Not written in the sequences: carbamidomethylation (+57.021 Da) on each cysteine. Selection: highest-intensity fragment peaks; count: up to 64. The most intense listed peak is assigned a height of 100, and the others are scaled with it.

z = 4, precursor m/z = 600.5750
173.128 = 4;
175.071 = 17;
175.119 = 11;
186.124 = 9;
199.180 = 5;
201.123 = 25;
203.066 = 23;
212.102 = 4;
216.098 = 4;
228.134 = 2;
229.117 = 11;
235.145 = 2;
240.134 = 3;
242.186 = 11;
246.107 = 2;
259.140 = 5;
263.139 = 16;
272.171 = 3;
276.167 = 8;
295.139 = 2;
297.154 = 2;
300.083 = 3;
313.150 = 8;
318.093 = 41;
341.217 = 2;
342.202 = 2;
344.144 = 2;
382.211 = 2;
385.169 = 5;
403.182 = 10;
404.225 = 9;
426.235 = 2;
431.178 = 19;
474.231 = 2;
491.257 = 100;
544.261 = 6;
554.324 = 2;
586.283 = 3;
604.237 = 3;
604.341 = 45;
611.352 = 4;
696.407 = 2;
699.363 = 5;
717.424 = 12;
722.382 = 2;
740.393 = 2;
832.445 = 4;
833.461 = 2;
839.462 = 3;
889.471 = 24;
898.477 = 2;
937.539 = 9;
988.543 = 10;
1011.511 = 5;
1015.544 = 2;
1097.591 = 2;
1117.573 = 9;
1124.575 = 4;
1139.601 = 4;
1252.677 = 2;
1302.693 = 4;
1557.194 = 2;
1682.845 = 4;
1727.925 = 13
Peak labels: 175.119: y1 +R, 276.167: y2 +T, 404.225: y3 +Q, 491.257: y4 +S, 604.341: y5 +I, 717.424: y6 +I, 832.445: y7 +D, 889.471: y8 +G, 988.543: y9 +V, 1302.693: y12 +GKE, 1727.925: y16, 203.066: b2 +SD, 318.093: b3 +D, 431.178: b4 +I, 544.261: b5 +I, 1097.591: b10, 1682.845: b16, 898.477: b17^2 +I, 259.140: y2-NH3, 474.231: y4-NH3, 300.083: b3-H2O, 175.071: a2, 403.182: a4, 173.128: int IS-CO, 186.124: int GK, 201.123: int IS, 212.102: int PN, 216.098: int NT, 229.117: int DI, 242.186: int IK, 295.139: int PNT-H2O, 313.150: int PNT, 342.202: int DII, 344.144: int DDI, 426.235: int PNTI, 611.352: int PNTIGK
Sequences that fit:
1. SDDIIKPNTIGKEVGDIISQTR | 99%
Molecular formula: C102H175N29O37
Precursor error: +0.2 ppm
Bond coverage: 15 of 21
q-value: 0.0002
Species: Verticillium dahliae
Residues the ladder does not order: S1-D2, P7-I10, G11-E13

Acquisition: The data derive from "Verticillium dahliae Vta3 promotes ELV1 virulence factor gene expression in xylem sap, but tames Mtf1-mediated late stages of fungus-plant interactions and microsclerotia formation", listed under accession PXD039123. The biological source of the sample is Verticillium dahliae JR2. Sample conditions: strain: JR2; material: mycelium; medium: potato dextrose medium; time: 5 days growth; extract: GFP-Trap pull-down eluate. Cleaved with trypsin. Data acquired on Q Exactive HF. The software merged each recognised isotope cluster into one peak at charge 1.